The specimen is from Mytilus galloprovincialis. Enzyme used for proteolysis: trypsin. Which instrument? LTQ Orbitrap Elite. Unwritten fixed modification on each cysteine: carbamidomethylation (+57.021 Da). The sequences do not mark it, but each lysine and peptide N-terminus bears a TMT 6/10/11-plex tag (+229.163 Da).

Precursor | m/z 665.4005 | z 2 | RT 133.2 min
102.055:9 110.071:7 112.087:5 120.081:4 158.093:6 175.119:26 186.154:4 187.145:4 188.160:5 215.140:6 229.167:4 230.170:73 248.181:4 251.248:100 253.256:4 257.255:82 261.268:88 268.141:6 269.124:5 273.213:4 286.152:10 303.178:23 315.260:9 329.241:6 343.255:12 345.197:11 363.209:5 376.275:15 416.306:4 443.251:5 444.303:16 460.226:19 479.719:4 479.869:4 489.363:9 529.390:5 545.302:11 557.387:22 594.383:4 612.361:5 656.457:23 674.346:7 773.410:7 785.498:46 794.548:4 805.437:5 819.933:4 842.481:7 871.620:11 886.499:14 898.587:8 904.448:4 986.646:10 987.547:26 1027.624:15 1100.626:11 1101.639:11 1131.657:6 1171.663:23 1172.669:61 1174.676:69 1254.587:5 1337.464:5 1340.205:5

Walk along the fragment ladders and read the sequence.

In neutral form, the 2+ precursor at m/z 665.4005 has a mass of 1328.786 Da.

y series, reading in from the C-terminus, initial value water plus a proton (19.018):
y1 175.119: +156.101 = R
y2 303.178: +128.059 = Q
y4 545.302: +242.124 = a gap (could be E + L/I, in either order)
y5 674.346: +129.044 = E
y6 773.410: +99.064 = V
y7 886.499: +113.089 = L/I
y8 987.547: +101.048 = T
Interval from the last y ion to the full peptide (MH+): 342.25 = L/I with the terminal +229.16

From a start of one proton (1.007), the b ions read from the N-terminal end:
b1 343.255: +342.248 = L/I with the terminal +229.16
b2 444.303: +101.048 = T
b3 557.387: +113.084 = L/I
b4 656.457: +99.070 = V
b5 785.498: +129.041 = E
b6 898.587: +113.089 = L/I
b7 1027.624: +129.037 = E
From the last b ion to the whole peptide (MH+ - H2O): 284.16 = a gap (could be Q + R, in either order)

The match is the peptide LTIVELEQR. Its calculated mass is 1328.787 Da. The masses do not tell L from I, so that choice is not read from the ladders.

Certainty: confident, 99%
Peaks accounted for:
y1+ 175.12
y2+ 303.18
y4+ 545.30
y5+ 674.35
y6+ 773.41
y7+ 886.50
y8+ 987.55
b1+ 343.26
b2+ 444.30
b3+ 557.39
b4+ 656.46
b5+ 785.50
b6+ 898.59
b7+ 1027.62
y1-NH3+ 158.09
y2-NH3+ 286.15
a1+ 315.26
a2+ 416.31
a3+ 529.39
internal TIVE 443.25
imm E 102.06
imm R-NH3 112.09
intact tag 230.17